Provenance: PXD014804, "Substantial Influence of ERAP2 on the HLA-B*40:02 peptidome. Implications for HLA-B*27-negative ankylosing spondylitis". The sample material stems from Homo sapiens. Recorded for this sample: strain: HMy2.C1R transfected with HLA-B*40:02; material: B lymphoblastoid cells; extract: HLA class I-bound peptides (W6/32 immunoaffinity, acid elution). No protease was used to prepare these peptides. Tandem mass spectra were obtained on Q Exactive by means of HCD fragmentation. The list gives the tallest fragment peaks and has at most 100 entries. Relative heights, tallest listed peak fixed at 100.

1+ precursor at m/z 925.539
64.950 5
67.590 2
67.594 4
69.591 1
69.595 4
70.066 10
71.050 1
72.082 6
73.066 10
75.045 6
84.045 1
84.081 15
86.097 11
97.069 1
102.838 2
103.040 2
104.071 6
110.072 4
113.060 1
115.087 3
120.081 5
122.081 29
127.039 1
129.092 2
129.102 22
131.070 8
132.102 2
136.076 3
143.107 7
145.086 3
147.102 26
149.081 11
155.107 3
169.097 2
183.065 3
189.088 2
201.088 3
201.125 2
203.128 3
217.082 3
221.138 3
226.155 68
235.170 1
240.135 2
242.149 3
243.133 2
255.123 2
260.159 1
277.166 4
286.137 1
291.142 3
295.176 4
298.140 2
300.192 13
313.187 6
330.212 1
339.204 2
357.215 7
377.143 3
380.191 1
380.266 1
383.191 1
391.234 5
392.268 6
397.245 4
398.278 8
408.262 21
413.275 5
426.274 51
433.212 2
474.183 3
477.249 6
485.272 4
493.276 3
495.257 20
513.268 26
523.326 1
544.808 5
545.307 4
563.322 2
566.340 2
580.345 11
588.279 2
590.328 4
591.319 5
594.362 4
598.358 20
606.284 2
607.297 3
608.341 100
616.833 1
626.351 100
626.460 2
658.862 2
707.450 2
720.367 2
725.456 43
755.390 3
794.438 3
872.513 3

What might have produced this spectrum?
AEPKSIPAL
Reliability: strong, 95%
Competing matches: none in contention

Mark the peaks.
{"70.066": "immonium P", "84.045": "immonium E-H2O", "84.081": "immonium K-NH3", "86.097": "immonium L/I", "132.102": "y1", "201.088": "b2", "295.176": "internal-PKS-H2O", "298.140": "b3", "300.192": "y3", "313.187": "internal-PKS", "413.275": "y4", "426.274": "internal-PKSI", "485.272": "a5", "495.257": "b5-H2O", "513.268": "b5", "523.326": "internal-PKSIP", "594.362": "internal-PKSIPA", "598.358": "a6", "608.341": "b6-H2O", "626.351": "b6", "707.450": "y7-H2O", "725.456": "y7", "794.438": "b8"}